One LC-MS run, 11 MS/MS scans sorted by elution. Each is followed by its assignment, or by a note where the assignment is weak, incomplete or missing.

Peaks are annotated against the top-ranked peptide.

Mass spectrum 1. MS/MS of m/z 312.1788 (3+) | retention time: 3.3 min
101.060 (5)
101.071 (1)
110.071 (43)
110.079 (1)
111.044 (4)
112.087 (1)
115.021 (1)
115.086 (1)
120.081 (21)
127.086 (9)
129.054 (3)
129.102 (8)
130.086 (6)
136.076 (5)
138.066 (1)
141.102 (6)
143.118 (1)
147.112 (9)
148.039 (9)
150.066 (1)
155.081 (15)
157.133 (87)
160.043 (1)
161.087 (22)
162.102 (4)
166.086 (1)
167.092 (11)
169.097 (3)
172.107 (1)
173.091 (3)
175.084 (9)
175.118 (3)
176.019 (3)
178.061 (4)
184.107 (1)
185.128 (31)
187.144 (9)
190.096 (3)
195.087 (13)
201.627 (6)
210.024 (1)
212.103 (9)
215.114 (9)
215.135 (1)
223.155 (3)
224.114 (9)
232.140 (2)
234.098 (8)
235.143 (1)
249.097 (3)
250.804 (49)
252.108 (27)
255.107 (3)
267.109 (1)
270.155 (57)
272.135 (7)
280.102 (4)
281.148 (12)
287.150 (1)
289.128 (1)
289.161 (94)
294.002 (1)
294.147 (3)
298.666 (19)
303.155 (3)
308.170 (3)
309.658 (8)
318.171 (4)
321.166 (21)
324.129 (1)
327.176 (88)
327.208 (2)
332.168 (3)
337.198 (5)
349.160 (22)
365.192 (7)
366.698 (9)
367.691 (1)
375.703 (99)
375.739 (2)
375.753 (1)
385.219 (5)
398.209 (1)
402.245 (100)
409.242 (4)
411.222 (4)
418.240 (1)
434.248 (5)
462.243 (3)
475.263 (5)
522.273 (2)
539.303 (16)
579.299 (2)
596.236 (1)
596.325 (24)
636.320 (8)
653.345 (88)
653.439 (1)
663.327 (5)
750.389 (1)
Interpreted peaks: no assignments
Sequence: unassigned

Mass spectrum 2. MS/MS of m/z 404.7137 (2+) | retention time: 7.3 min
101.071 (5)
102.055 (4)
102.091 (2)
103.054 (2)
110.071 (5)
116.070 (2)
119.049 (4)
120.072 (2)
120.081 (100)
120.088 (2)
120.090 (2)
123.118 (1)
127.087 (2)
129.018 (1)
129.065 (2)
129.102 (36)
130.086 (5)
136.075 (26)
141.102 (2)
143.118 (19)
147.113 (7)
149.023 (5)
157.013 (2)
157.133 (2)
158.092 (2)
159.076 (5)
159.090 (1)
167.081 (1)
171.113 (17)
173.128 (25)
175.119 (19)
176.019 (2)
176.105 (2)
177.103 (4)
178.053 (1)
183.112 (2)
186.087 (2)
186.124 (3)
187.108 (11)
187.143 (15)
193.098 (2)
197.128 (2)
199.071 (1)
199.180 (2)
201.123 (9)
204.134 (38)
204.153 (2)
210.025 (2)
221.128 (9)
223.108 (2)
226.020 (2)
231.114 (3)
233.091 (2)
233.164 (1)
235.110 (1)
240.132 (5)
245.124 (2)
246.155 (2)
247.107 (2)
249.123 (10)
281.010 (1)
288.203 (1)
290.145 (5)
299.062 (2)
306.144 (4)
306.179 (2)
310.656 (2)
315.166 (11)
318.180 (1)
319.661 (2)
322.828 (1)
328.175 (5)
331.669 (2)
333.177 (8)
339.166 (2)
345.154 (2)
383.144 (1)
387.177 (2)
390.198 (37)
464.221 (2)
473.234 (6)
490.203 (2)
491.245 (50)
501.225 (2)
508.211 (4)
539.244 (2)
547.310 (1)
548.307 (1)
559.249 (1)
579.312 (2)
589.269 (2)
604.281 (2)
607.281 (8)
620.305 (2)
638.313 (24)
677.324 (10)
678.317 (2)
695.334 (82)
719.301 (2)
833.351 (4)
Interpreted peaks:
147.113  y(1)
333.177  y(2)
390.198  y(3)
491.245  y(4)
638.313  y(5)
319.661  y(5)++
695.334  y(6)
171.113  b(2)
318.180  b(3)
129.102  y(1)-H2O
130.086  y(1)-NH3
315.166  y(2)-H2O
473.234  y(4)-H2O
620.305  y(5)-H2O
310.656  y(5)-H2O++
677.324  y(6)-H2O
339.166  y(6)-H2O++
143.118  a(2)
159.076  int. TG
221.128  int. FT-CO
231.114  int. FT-H2O
249.123  int. FT
306.144  int. GFT
120.081  immonium F
Sequence: LGFTGE[Carbamidomethyl]K
Estimated confidence: likely
Also possible: LGFTGEK[Carbamidomethyl] [long shot]

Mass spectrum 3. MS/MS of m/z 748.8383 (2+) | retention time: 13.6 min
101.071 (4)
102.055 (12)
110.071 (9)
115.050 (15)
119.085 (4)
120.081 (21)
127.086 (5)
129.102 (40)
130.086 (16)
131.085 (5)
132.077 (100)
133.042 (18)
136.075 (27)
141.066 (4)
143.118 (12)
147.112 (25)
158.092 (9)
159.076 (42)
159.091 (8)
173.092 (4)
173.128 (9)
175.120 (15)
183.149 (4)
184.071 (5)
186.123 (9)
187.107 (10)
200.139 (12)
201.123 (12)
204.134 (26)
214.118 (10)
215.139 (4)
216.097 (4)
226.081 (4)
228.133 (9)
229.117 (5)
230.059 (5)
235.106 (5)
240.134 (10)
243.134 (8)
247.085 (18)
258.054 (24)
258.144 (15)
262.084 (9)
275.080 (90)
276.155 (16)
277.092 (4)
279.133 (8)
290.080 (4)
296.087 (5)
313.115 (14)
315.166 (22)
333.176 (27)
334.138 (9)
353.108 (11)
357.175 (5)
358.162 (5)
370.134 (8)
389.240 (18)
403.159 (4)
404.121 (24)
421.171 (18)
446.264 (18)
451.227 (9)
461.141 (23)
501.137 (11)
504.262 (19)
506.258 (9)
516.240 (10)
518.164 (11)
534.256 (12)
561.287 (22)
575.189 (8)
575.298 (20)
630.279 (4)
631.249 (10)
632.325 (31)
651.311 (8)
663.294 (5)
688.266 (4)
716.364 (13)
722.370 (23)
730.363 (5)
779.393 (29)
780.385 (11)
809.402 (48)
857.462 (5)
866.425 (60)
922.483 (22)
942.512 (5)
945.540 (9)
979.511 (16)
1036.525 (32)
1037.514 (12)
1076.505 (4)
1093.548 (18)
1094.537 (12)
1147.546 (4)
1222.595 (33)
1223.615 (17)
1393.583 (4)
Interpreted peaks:
147.112  y(1)
276.155  y(2)
389.240  y(3)
561.287  y(4)
632.325  y(5)
779.393  y(6)
866.425  y(7)
979.511  y(8)
1093.548  y(9)
1222.595  y(10)
275.080  b(2)
404.121  b(3)
518.164  b(4)
631.249  b(5)
129.102  y(1)-H2O
130.086  y(1)-NH3
258.144  y(2)-H2O
258.054  b(2)-NH3
501.137  b(4)-NH3
247.085  a(2)
315.166  int. NLS
357.175  int. ENL
102.055  immonium E
120.081  immonium F
133.042  immonium C(cam)
Sequence: NC[Carbamidomethyl]ENLSFAD[Carbamidomethyl]IEK
Estimated confidence: toss-up
Also possible: NC[Carbamidomethyl]ENLSFADIE[Carbamidomethyl]K [long shot]

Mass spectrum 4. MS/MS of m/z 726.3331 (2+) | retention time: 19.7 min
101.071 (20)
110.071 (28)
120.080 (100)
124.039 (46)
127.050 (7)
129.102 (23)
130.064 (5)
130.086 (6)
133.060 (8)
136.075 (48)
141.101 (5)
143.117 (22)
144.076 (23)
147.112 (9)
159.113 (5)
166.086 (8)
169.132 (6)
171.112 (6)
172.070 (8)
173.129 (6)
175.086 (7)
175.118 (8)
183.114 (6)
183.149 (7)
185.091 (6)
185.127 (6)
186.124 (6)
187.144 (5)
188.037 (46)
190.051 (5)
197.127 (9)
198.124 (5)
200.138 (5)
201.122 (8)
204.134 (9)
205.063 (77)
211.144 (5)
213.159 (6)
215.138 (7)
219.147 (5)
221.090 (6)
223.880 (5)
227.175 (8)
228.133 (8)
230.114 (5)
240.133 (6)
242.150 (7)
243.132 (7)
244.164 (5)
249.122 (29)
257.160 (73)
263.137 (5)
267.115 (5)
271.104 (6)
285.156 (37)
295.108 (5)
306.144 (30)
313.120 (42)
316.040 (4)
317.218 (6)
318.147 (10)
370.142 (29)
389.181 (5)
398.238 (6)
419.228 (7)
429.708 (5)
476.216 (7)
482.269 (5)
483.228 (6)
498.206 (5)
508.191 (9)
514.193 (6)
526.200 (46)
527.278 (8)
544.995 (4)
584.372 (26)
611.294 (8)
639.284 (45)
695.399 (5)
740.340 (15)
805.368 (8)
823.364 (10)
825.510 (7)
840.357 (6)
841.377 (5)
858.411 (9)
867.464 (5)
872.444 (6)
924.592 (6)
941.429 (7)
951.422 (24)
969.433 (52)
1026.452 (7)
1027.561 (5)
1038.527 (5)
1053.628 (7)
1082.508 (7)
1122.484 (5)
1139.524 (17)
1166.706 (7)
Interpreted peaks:
166.086  y(1)
313.120  y(2)
370.142  y(3)
483.228  y(4)
611.294  y(5)
526.200  b(4)
639.284  b(5)
740.340  b(6)
841.377  b(7)
969.433  b(8)
1082.508  b(9)
249.122  y(2)-CH4SO
295.108  y(2)-H2O
306.144  y(3)-CH4SO
419.228  y(4)-CH4SO
508.191  b(4)-H2O
823.364  b(7)-H2O
951.422  b(8)-H2O
476.216  b(8)-H2O++
498.206  a(4)
318.147  int. IGM[Oxidation]
101.071  immonium Q
110.071  immonium H
120.080  immonium F
Sequence: DWSHITTQIGM[Oxidation]F
Estimated confidence: near certain
Also possible: n/a
Molecular formula: C65H94N16O20S
Matched intensity: 39%
Backbone bonds with an ion: 8 of 11
Protein match: Aspartate aminotransferase, mitochondrial (aatA, Q55F21)
Protein positions: 364-375
Peptide ends: one end was not made by the enzyme

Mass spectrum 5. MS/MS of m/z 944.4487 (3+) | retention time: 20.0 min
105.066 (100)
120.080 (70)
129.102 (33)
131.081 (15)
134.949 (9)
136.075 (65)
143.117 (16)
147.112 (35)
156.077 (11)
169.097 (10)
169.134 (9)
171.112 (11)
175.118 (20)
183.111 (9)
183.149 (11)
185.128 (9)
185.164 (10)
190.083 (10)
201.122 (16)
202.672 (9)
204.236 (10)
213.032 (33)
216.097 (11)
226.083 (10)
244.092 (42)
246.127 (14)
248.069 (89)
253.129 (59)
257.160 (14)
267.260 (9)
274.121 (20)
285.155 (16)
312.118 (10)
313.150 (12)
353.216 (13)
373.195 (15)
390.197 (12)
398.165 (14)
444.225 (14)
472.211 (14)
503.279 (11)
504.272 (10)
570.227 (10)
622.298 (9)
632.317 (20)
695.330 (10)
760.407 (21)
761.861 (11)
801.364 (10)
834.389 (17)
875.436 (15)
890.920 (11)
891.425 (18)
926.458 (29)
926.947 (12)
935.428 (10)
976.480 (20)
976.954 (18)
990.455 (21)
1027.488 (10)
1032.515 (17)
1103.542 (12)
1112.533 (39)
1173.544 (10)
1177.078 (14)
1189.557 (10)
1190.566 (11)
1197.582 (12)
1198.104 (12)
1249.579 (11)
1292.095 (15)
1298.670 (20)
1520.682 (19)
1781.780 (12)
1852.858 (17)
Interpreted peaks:
147.112  y(1)
390.197  y(3)
503.279  y(4)
632.317  y(5)
760.407  y(6)
875.436  y(7)
990.455  y(8)
1103.542  y(9)
1190.566  y(10)
1520.682  y(13)
834.389  y(14)++
890.920  y(15)++
926.458  y(16)++
1032.515  y(18)++
1112.533  y(19)++
1197.582  y(21)++
248.069  b(2)
129.102  y(1)-H2O
1173.544  y(10)-NH3
444.225  int. GLC[Carbamidomethyl]I
120.080  immonium F
891.425  y(15)++ isotope
Sequence: SC[Carbamidomethyl]STGLC[Carbamidomethyl]IVALFDQSSIDDKELNEK at M+2
Estimated confidence: near certain
Also possible: n/a
Molecular formula: C118H193N31O45S2
Matched intensity: 37%
Backbone bonds with an ion: 17 of 24
Protein match: Putative protein disulfide-isomerase DDB_G0275025 (DDB_G0275025, Q869Z0)
Protein positions: 288-312

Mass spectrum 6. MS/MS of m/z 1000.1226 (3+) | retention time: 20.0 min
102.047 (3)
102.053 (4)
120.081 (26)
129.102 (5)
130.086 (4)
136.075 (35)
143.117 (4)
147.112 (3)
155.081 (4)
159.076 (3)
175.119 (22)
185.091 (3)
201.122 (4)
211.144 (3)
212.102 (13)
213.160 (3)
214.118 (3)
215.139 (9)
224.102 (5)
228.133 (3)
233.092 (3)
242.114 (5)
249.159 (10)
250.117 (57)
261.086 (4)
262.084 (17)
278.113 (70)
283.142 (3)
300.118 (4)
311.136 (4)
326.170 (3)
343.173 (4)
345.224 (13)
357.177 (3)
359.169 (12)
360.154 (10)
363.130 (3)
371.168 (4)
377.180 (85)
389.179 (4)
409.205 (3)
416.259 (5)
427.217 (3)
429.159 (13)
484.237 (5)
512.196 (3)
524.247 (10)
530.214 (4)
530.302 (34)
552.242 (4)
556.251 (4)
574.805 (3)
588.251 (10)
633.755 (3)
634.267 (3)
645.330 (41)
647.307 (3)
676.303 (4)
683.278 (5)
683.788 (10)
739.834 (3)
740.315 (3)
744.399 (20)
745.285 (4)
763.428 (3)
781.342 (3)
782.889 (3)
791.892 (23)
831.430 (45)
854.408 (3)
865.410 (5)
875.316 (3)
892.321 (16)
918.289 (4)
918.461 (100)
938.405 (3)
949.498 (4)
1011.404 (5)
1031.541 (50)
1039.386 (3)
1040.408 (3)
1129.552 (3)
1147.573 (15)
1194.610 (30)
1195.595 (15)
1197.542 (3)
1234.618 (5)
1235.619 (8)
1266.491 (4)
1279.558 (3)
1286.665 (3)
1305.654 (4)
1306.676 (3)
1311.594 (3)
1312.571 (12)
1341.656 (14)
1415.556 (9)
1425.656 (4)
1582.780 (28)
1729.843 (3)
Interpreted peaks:
175.119  y(1)
345.224  y(3)
416.259  y(4)
530.302  y(5)
645.330  y(6)
744.399  y(7)
831.430  y(8)
918.461  y(9)
1031.541  y(10)
1194.610  y(11)
1582.780  y(15)
791.892  y(15)++
1729.843  y(16)
278.113  b(2)
377.180  b(3)
782.889  y(15)-H2O++
261.086  b(2)-NH3
359.169  b(3)-H2O
360.154  b(3)-NH3
250.117  a(2)
155.081  int. PG
185.091  int. PS
201.122  int. LS
224.102  int. PGS-H2O
242.114  int. PGS
262.084  int. NM[Oxidation]
283.142  int. FY-CO
300.118  int. PSD
311.136  int. FY
363.130  int. TNM[Oxidation]
389.179  int. FPGS
429.159  int. PSDE
552.242  int. PGSFY
120.081  immonium F
136.075  immonium Y
Sequence: NYVPSDETTNM[Oxidation]FPGSFYLSSVDNAGIR at M+1
Estimated confidence: very likely
Also possible: n/a
Molecular formula: C131H193N33O46S
Matched intensity: 70%
Backbone bonds with an ion: 14 of 26
Protein match: Hydroxymethylglutaryl-CoA synthase A (hgsA, P54872)
Protein positions: 412-438

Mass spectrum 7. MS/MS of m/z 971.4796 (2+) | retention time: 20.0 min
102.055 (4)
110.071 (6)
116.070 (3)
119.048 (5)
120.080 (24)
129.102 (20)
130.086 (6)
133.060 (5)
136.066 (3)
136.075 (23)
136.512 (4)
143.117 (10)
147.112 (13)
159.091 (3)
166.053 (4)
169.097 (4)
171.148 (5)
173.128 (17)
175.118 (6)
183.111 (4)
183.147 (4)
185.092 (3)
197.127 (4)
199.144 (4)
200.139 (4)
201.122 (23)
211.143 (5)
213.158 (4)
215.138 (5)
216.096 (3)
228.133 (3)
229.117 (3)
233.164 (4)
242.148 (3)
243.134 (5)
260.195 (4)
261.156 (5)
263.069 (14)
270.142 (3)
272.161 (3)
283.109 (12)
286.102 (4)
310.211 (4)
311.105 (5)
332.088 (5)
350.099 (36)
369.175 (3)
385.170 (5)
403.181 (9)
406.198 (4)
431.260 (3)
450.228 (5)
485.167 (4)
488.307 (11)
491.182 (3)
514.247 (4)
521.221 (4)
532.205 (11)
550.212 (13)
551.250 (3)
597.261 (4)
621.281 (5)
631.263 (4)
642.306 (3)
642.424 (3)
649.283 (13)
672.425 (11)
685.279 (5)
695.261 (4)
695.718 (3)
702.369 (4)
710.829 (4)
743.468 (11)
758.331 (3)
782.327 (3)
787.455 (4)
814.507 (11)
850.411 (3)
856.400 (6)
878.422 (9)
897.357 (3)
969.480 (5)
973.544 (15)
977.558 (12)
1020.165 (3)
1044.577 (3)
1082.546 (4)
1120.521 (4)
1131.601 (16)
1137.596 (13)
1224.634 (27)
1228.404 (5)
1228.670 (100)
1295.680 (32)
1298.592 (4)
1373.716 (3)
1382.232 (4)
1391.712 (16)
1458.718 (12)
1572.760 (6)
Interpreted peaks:
147.112  y(1)
260.195  y(2)
488.307  y(4)
672.425  y(6)
787.455  y(7)
973.544  y(9)
1044.577  y(10)
1131.601  y(11)
1228.670  y(12)
1391.712  y(13)
201.122  b(2)
403.181  b(4)
550.212  b(5)
897.357  b(8)
129.102  y(1)-H2O
130.086  y(1)-NH3
1373.716  y(13)-H2O
183.111  b(2)-H2O
270.142  b(3)-H2O
385.170  b(4)-H2O
532.205  b(5)-H2O
649.283  b(6)-CH4SO
695.261  b(6)-H2O
173.128  a(2)
332.088  int. SDM[Oxidation]-H2O
350.099  int. SDM[Oxidation]
136.075  immonium Y
Sequence: SLSDM[Oxidation]YPSASVDALDLLK at M+1
Estimated confidence: near certain
Also possible: n/a
Molecular formula: C84H137N19O31S
Matched intensity: 48%
Backbone bonds with an ion: 12 of 17
Protein match: Extracellular signal-regulated kinase 2 (erkB, Q54QB1)
Protein positions: 265-282

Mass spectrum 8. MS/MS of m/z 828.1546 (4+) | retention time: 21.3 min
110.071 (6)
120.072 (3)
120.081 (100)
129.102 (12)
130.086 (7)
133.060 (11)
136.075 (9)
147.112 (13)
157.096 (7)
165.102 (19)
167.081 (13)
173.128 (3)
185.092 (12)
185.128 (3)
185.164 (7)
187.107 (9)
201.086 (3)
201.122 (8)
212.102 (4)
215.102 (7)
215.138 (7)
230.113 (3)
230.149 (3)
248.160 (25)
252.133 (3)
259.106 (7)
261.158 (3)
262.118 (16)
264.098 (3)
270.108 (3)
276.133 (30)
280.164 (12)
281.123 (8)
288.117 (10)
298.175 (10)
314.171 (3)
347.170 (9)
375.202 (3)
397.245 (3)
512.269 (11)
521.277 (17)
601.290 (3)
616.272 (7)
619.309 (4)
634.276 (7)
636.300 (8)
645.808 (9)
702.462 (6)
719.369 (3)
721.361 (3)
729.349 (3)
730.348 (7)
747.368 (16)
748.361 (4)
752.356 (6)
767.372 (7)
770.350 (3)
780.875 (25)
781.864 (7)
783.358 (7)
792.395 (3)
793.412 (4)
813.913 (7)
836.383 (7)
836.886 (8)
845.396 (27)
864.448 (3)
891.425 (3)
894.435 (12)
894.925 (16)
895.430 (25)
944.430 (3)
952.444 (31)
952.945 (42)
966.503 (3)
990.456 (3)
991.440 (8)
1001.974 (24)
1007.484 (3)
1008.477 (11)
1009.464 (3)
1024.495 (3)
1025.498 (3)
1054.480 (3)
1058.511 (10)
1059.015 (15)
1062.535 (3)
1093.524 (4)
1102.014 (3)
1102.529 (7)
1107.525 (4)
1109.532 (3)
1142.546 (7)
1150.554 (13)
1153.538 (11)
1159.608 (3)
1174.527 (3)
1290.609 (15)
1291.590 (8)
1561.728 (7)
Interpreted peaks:
147.112  y(1)
248.160  y(2)
521.277  y(4)
636.300  y(5)
783.358  y(6)
1024.495  y(8)
1153.538  y(9)
1290.609  y(10)
645.808  y(10)++
752.356  y(13)++
780.875  y(14)++
845.396  y(15)++
894.925  y(16)++
952.444  y(17)++
1001.974  y(18)++
1058.511  y(19)++
1150.554  y(21)++
767.372  y(21)+++
276.133  b(2)
347.170  b(3)
634.276  b(6)
747.368  b(7)
894.435  b(8)
1008.477  b(9)
1142.546  b(22)++
129.102  y(1)-H2O
130.086  y(1)-NH3
230.149  y(2)-H2O
252.133  y(4)-H2O++
1007.484  y(8)-NH3
836.383  y(15)-H2O++
836.886  y(15)-NH3++
1093.524  y(20)-NH3++
259.106  b(2)-NH3
616.272  b(6)-H2O
729.349  b(7)-H2O
730.348  b(7)-NH3
990.456  b(9)-H2O
991.440  b(9)-NH3
719.369  a(7)
157.096  int. GV
167.081  int. PS-H2O
173.128  int. SL-CO
185.092  int. PS
185.128  int. AL
187.107  int. VD-CO
201.086  int. EA
201.122  int. SL
212.102  int. NP
215.102  int. VD
215.138  int. IT
261.158  int. LF
262.118  int. FN
270.108  int. ASE-H2O
280.164  int. PSL-H2O
288.117  int. ASE
298.175  int. PSL
314.171  int. EAL
375.202  int. LFN
397.245  int. PSLV
512.269  int. PSLVD
110.071  immonium H
120.081  immonium F
895.430  y(16)++ isotope
952.945  y(17)++ isotope
1025.498  y(8) isotope
1059.015  y(19)++ isotope
Sequence: FQASEALFNPSLVDVEGGGVHEQLFDC[Carbamidomethyl]ITK at M+2
Estimated confidence: near certain
Also possible: n/a
Molecular formula: C147H223N37O48S
Matched intensity: 83%
Backbone bonds with an ion: 21 of 29
Protein match: Actin-related protein 2 (arpB, O96621)
Protein positions: 257-286

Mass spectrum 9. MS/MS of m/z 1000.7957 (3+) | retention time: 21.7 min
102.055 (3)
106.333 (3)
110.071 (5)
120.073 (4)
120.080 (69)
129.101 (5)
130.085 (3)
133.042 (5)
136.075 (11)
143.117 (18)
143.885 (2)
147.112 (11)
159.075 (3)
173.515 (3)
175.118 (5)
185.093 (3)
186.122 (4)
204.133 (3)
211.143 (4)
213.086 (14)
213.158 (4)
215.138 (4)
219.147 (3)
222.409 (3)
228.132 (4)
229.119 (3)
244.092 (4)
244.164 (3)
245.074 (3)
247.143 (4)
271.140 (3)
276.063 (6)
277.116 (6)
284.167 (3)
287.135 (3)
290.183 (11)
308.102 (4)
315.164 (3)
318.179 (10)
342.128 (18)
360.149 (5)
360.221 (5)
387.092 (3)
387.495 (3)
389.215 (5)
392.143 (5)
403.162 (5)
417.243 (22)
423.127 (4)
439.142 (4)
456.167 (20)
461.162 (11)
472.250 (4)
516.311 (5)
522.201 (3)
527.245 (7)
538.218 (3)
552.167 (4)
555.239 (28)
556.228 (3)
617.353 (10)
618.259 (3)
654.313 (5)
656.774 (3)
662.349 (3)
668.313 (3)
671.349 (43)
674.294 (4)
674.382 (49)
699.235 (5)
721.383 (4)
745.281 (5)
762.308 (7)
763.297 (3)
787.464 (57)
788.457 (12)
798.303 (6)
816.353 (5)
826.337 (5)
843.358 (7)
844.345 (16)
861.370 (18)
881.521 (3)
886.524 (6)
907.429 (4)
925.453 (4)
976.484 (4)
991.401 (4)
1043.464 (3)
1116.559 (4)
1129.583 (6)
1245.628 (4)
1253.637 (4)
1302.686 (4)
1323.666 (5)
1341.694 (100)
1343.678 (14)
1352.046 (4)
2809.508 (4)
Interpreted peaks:
147.112  y(1)
360.221  y(4)
417.243  y(5)
516.311  y(6)
617.353  y(7)
674.382  y(8)
787.464  y(9)
886.524  y(10)
1341.694  y(14)
671.349  y(14)++
360.149  b(4)
762.308  b(7)
861.370  b(8)
129.101  y(1)-H2O
130.085  y(1)-NH3
662.349  y(14)-H2O++
745.281  b(7)-NH3
843.358  b(8)-H2O
844.345  b(8)-NH3
991.401  b(9)-NH3
159.075  int. GT
213.086  int. PD
213.158  int. LV
219.147  int. VF-CO
244.092  int. EN
245.074  int. ED
247.143  int. VF
271.140  int. VGGG
276.063  int. DC[Carbamidomethyl]
277.116  int. FE
308.102  int. C[Carbamidomethyl]F
315.164  int. GTVG
342.128  int. PDE
392.143  int. FED
403.162  int. C[Carbamidomethyl]EL
423.127  int. DC[Carbamidomethyl]F
456.167  int. PDEN
522.201  int. DC[Carbamidomethyl]FV
555.239  int. PDENV
102.055  immonium E
120.080  immonium F
133.042  immonium C(cam)
Sequence: GSNTC[Carbamidomethyl]ELVFEDC[Carbamidomethyl]FVPDENVLGTVGGGVK at M+1
Estimated confidence: very likely
Also possible: n/a
Molecular formula: C128H199N33O46S2
Matched intensity: 68%
Backbone bonds with an ion: 12 of 27
Protein match: Isovaleryl-CoA dehydrogenase, mitochondrial (ivdA, Q54W88)
Protein positions: 239-266

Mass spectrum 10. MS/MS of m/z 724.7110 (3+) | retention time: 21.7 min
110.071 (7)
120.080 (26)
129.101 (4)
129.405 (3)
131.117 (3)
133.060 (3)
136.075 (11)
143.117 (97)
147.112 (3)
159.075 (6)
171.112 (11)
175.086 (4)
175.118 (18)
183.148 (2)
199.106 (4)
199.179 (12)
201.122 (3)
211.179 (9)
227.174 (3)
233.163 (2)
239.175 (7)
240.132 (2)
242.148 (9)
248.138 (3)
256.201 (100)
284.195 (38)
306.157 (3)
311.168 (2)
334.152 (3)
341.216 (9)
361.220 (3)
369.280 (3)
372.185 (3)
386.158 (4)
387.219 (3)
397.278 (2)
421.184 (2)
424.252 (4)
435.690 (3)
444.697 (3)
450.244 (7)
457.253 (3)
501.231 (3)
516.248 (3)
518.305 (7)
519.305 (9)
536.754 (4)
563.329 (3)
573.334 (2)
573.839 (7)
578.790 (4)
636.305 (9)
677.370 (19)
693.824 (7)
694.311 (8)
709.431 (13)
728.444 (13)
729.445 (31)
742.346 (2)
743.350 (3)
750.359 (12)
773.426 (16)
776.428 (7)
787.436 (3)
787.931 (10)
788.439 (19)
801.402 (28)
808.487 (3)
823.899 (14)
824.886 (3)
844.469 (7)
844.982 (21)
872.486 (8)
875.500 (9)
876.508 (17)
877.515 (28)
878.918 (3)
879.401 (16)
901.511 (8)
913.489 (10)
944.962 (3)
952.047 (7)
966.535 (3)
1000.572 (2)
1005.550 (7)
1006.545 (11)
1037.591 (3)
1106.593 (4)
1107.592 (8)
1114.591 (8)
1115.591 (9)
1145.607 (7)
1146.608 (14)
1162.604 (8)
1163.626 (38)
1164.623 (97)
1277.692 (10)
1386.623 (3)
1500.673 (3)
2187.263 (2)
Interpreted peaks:
175.118  y(1)
450.244  y(3)
563.329  y(4)
677.370  y(5)
776.428  y(6)
913.489  y(7)
457.253  y(7)++
578.790  y(9)++
636.305  y(10)++
1386.623  y(11)
693.824  y(11)++
750.359  y(12)++
823.899  y(13)++
171.112  b(2)
284.195  b(3)
397.278  b(4)
878.918  y(14)-H2O++
879.401  y(14)-NH3++
143.117  a(2)
256.201  a(3)
110.071  immonium H
120.080  immonium F
Sequence: LGLIQFLDDNEHVNLFQR at M+1
Estimated confidence: toss-up
Also possible: LGLIQ[Deamidated]FLDDNEHVNLFQR [long shot]
Protein match: Vacuolar proton translocating ATPase 100 kDa subunit (vatM, Q54E04)
Protein positions: 36-53

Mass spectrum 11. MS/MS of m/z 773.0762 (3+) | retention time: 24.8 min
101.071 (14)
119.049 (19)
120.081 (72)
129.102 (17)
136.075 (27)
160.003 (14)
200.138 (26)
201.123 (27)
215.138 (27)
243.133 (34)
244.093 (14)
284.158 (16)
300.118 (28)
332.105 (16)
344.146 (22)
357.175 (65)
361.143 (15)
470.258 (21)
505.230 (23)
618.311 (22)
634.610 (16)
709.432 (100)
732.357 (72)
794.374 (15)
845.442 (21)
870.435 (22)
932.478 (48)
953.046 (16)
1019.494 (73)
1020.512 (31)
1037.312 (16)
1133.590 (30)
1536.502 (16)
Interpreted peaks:
505.230  y(4)
618.311  y(5)
732.357  y(6)
845.442  y(7)
932.478  y(8)
1019.494  y(9)
243.133  b(2)
357.175  b(3)
470.258  b(4)
215.138  a(2)
201.123  int. LS
244.093  int. EN
Sequence: LENLLSTIEGNLSSLNLESNR at M+1
Estimated confidence: very likely
Also possible: n/a
Molecular formula: C97H166N28O37
Matched intensity: 45%
Backbone bonds with an ion: 9 of 20
Protein match: V-SNARE family protein (vti1B, Q54R67)
Protein positions: 40-60

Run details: Species in the dataset: Dictyostelium discoideum and Salmonella enterica subsp. enterica serovar Typhimurium str. 14028S. The study asks how the Salmonella Typhimurium effectors SopB and SifA remodel the Salmonella-containing vacuole in the amoeba Dictyostelium discoideum. Fractions enriched in the vacuoles were isolated from amoebae infected with wild-type, sopB or sifA bacteria and analysed by gel-fractionated shotgun proteomics. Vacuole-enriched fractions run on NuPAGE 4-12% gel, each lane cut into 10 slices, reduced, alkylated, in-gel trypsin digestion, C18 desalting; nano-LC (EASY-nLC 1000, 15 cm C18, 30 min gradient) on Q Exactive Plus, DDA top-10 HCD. The sample: fraction: gel slice 6. Proteolytic enzyme: trypsin. The fragmentation method was HCD.